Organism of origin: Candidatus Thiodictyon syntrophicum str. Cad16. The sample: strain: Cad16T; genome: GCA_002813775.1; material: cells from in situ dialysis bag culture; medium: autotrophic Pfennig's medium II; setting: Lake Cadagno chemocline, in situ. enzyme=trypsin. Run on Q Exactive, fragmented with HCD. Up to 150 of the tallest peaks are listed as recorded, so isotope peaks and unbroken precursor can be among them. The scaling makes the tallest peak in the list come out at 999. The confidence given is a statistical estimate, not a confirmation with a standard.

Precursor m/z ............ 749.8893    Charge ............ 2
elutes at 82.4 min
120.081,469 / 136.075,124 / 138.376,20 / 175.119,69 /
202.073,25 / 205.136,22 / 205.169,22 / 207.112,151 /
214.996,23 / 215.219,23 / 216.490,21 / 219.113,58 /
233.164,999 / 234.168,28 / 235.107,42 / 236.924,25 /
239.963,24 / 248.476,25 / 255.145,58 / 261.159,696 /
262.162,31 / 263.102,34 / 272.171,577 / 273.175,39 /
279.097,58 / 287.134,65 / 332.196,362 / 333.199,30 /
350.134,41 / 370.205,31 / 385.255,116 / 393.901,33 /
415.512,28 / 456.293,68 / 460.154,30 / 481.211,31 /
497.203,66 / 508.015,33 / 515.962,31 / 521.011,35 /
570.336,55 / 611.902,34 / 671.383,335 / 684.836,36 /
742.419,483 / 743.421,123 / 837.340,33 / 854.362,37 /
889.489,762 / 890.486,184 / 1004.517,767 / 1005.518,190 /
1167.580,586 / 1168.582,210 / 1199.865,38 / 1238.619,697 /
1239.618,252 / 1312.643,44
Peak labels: y1 +R (175.119) | y2 +P (272.171) | y3 +I (385.255) | y4 +A (456.293) | y5 +N (570.336) | y6 +T (671.383) | y7 +A (742.419) | y8 +F (889.489) | y9 +D (1004.517) | y10 +Y (1167.580) | y11 +A (1238.619) | b2 +LF (261.159) | b3 +A (332.196) | y2-NH3 (255.145) | y12-NH3^2 (684.836) | a2 (233.164) | int AY-CO (207.112) | int FA (219.113) | int AY (235.107) | int DF (263.102) | int YD (279.097) | int ATN (287.134) | int AYD (350.134) | int FAYD (497.203) | F immonium (120.081) | Y immonium (136.075) | a2 13C (234.168) | b2 13C (262.162) | y2 13C (273.175) | b3 13C (333.199) | y7 13C (743.421) | y8 13C (890.486) | y9 13C (1005.518) | y10 13C (1168.582) | y11 13C (1239.618)
Peptide call: LFAYDFATNAIPR
How sure: very high, 99%
Modified residues: none
Formula: C71H103N17O19
Error: +1.6 ppm
Bonds covered: 11 of 12
Protein: Glucose-1-phosphate adenylyltransferase (THSYN_28005, A0A2K8UFT3)
Location: 242-254
Protein's organism: Candidatus Thiodictyon
Observed mass: 1497.764 Da
Order not shown by the fragments: L1-F2